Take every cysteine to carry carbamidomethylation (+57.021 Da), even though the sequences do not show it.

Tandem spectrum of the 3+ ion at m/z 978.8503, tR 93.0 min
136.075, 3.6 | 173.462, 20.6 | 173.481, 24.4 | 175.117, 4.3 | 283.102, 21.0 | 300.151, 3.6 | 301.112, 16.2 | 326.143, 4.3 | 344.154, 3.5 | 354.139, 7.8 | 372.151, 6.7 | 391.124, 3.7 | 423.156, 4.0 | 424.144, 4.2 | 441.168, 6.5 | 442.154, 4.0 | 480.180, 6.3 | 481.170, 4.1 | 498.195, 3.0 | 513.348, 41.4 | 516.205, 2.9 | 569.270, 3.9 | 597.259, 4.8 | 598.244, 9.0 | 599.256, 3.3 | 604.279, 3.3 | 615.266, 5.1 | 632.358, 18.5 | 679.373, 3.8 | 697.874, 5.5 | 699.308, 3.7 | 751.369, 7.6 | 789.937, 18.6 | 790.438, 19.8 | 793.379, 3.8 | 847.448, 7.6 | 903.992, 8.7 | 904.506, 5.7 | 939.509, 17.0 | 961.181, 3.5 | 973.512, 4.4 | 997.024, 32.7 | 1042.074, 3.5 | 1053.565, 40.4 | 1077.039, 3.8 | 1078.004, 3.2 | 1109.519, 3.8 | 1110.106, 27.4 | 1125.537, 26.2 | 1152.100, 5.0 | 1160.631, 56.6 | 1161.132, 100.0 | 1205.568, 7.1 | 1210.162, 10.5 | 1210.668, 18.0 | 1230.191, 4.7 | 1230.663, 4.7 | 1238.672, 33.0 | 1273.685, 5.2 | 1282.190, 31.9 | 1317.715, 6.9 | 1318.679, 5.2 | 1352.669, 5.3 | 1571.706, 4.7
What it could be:
1) EGNASGVTLLDALDAIMPPSRPTDKPLR - very strong
Elemental formula: C126H212N36O42S
Calculated monoisotopic mass: 2933.5281 Da
Precursor mass error: +0.3 ppm
Intensity explained: 75%
Backbone bonds with an ion: 16 of 27
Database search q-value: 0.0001
Order taken from the database: E1-N3, A15-I16, P18-D24, K25-L27
Explained peaks:
175.117	y1
513.348	y4
632.358	y11 2+
697.874	y12 2+
789.937	y14 2+
847.448	y15 2+
903.992	y16 2+
939.509	y17 2+
997.024	y18 2+
1053.565	y19 2+
1110.106	y20 2+
1160.631	y21 2+
1210.162	y22 2+
1238.672	y23 2+
1282.190	y24 2+
1317.715	y25 2+
301.112	b3
372.151	b4
516.205	b6
615.266	b7
1273.685	y24-NH3 2+
283.102	b3-H2O
354.139	b4-H2O
441.168	b5-H2O
442.154	b5-NH3
498.195	b6-H2O
597.259	b7-H2O
598.244	b7-NH3
344.154	a4
300.151	internal LDA
790.438	y14 2+ isotope
1161.132	y21 2+ isotope
1210.668	y22 2+ isotope

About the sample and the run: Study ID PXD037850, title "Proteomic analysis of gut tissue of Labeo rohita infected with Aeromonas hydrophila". The sample was sourced from Labeo rohita. Sample details: material: intestine tissue; treatment: vehicle (PBS injection); time: 48 hours post infection. Protease for the digest: trypsin. Instrument: Orbitrap Fusion, HCD.